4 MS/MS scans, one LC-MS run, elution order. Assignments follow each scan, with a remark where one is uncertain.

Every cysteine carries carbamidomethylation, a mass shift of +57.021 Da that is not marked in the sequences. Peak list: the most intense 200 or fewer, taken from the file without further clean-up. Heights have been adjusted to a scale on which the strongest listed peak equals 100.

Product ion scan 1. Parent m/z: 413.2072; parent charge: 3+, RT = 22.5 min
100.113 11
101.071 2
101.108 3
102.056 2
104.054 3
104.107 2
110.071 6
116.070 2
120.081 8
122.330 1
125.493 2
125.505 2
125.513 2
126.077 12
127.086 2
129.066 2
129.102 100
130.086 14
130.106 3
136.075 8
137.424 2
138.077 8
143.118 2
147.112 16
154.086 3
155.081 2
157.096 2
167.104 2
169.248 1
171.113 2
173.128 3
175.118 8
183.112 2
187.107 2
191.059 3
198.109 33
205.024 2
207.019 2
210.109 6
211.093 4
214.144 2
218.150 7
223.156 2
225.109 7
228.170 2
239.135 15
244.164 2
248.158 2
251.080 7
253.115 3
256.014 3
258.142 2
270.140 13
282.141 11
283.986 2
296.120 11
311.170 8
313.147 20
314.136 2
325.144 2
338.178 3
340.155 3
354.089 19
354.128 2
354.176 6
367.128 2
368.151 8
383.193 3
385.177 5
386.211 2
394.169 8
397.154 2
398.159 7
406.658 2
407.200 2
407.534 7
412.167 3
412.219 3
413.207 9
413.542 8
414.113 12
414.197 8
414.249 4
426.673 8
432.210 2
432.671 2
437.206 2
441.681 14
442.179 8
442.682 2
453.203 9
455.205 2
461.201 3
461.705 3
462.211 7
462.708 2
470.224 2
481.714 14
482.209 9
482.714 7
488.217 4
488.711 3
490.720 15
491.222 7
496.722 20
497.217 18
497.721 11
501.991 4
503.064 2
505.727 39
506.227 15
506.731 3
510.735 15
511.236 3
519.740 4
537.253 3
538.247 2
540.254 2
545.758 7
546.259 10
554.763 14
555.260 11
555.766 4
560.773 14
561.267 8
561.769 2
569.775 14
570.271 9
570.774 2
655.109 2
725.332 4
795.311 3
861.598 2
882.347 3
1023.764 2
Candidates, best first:
1) VKSPELQAEAK with a calcium ion in place of two protons (+37.947 Da) (unlocalised) (prob. 90%)
Taxon: Homo sapiens
Peak assignments:
101.071 → immonium Q
101.108 → immonium K
102.056 → immonium E
129.102 → y1-18
130.086 → y1-17
130.106 → y1-18 M+1
147.112 → y1
218.150 → y2
228.170 → b2
407.200 → precursor-18^3
407.534 → precursor-17^3
413.207 → precursor^3
413.542 → precursor^3 M+1
437.206 → b8-18^2
453.203 → y8-18^2
462.211 → y8^2
496.722 → y9-18^2
497.217 → y9-17^2
497.721 → y9-17^2 M+1
505.727 → y9^2
506.227 → y9^2 M+1
506.731 → y9^2 M+2
510.735 → b9^2
511.236 → b9^2 M+1
537.253 → b10-18^2
546.259 → b10^2
560.773 → y10-18^2
561.267 → y10-17^2
561.769 → y10-17^2 M+1
569.775 → y10^2

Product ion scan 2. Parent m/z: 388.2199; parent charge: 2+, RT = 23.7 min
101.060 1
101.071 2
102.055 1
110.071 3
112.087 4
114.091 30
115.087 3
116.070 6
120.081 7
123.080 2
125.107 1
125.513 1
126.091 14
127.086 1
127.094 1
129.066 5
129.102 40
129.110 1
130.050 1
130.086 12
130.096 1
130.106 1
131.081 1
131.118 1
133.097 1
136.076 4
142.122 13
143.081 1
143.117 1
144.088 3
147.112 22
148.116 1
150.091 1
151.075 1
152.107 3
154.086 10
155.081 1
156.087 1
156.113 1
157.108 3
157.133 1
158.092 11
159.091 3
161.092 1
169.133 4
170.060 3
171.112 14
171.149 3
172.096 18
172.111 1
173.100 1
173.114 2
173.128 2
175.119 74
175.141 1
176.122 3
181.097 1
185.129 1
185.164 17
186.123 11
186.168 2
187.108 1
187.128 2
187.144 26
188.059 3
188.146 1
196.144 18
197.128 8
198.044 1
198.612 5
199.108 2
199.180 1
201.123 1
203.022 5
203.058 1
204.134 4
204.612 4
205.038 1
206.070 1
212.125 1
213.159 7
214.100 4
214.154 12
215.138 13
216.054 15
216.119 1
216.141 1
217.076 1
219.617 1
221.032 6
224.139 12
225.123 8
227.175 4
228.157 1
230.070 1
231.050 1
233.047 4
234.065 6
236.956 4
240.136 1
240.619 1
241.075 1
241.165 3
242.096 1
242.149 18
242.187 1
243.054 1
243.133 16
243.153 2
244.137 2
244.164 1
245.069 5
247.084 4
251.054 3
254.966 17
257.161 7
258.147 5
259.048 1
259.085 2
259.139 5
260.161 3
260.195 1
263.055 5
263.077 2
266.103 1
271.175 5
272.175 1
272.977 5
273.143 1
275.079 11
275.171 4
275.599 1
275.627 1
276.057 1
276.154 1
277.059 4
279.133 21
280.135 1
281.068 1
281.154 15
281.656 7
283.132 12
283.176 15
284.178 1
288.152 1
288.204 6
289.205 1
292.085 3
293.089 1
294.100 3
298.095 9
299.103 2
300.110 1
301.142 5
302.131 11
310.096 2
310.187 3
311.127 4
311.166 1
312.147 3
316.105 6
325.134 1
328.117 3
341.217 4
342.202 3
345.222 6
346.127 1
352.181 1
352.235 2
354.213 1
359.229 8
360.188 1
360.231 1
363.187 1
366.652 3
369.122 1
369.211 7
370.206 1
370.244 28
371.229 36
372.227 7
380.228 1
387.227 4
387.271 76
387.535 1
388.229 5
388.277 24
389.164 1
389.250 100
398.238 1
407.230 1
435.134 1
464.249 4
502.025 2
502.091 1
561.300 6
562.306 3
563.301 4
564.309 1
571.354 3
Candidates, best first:
1) ITPGKPY (prob. 30%)
2) something unlisted (prob. 70%)
Peak assignments:
136.076 → immonium Y
187.144 → a2
188.146 → a2 M+1
197.128 → b2-18
215.138 → b2
216.141 → b2 M+1
279.133 → y2
280.135 → y2 M+1
281.154 → y5^2
281.656 → y5^2 M+1
341.217 → a4
369.211 → b4
407.230 → y3
464.249 → y4
561.300 → y5
562.306 → y5 M+1

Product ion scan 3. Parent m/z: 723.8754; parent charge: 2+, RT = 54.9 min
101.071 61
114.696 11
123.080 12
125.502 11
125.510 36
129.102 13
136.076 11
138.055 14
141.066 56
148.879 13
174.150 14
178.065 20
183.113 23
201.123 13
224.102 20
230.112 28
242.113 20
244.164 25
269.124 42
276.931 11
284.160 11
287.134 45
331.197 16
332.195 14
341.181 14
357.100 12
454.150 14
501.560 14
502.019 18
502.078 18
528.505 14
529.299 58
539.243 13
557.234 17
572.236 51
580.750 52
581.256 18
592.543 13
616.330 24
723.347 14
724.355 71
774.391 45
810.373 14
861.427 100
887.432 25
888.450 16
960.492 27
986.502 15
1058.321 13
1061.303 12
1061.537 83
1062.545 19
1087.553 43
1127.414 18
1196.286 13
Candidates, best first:
1) IWTSNGKTEPSPK picked at isotope +2 (prob. 25%)
2) ASFGSGPAVEWIPK picked at isotope +1 (prob. 10%)
3) something unlisted (prob. 65%)
The fragments do not clearly separate these candidates.
Peak assignments, taking the likeliest candidate:
129.102 → y1-18
244.164 → y2
331.197 → y3
888.450 → b8

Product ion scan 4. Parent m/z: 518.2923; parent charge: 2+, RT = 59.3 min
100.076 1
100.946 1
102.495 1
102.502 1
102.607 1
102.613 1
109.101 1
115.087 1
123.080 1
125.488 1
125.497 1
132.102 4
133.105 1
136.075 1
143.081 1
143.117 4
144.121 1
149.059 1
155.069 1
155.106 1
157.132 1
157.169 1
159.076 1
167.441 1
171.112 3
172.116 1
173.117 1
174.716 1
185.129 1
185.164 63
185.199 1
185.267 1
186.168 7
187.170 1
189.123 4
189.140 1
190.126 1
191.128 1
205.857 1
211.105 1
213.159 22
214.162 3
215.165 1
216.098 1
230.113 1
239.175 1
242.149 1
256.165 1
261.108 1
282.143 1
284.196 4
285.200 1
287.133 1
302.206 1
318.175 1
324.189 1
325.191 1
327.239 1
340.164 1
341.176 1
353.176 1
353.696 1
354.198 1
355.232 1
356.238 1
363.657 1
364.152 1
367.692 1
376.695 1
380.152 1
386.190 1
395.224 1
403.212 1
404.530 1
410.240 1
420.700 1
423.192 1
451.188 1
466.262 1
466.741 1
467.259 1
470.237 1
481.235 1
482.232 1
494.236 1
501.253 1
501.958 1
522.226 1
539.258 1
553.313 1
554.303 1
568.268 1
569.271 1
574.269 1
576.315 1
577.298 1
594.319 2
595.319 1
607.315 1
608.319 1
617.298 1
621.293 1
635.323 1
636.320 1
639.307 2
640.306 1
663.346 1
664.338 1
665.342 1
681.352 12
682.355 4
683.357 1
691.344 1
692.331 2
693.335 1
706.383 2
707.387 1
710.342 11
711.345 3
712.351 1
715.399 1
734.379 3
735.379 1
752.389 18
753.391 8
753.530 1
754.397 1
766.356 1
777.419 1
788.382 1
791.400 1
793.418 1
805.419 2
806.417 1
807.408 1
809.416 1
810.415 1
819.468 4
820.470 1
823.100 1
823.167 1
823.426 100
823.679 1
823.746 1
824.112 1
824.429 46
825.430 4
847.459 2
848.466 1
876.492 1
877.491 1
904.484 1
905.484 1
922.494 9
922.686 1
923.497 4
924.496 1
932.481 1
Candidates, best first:
1) QLLERGYR picked at isotope +1 (prob. 55%)
2) something unlisted (prob. 45%)
Peak assignments:
136.075 → immonium Y
242.149 → b2
327.239 → a3
355.232 → b3
356.238 → b3 M+1
466.262 → b4-18
467.259 → b4-17
793.418 → y6

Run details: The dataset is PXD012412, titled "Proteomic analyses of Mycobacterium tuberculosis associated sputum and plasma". The study's record names Mycobacterium tuberculosis and Homo sapiens. Sample conditions: material: blood plasma; extract: FASP tryptic digest. Digestion protease: trypsin. Fragment spectra were generated by HCD and measured on Q Exactive.